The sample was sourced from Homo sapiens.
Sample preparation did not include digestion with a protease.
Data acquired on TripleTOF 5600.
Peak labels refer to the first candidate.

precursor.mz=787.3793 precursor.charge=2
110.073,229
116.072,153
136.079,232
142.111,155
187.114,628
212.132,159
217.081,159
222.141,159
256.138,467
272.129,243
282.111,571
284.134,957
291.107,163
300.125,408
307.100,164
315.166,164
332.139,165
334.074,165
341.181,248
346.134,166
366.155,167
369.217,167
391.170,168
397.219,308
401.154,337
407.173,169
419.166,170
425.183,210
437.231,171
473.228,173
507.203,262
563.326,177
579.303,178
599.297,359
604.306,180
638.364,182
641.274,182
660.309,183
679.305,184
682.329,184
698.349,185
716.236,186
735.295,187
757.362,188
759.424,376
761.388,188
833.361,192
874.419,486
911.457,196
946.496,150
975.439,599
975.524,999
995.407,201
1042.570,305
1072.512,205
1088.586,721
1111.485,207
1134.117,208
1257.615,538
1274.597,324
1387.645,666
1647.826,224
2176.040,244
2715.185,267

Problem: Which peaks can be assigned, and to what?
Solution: y_2+ +PA = 187.11, y_7+ = 759.42, y_8+ +D = 874.42, y_9+ +T = 975.52, y_10+ +I = 1088.59, b_3+ +DSP = 300.13, b_5+ +WI = 599.30, b_11+ = 1274.60, b_12+ +I = 1387.65, y_11-NH3+ = 1257.62, b_3-H2O+ = 282.11, b_6-H2O+ = 682.33, a_3+ = 272.13

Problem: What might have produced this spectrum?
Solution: DSPWITDSTDRIPA (high)

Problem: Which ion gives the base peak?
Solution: That's y_9+ at m/z 975.524, in other words the last 9 residues (TDSTDRIPA), charge 1+.

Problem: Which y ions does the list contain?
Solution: y2, y7, y8, y9 and y10.

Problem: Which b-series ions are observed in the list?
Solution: b3, b5, b11 and b12.

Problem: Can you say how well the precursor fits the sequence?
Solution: The calculated value is m/z 787.3783, and the resulting error is +1.3 ppm.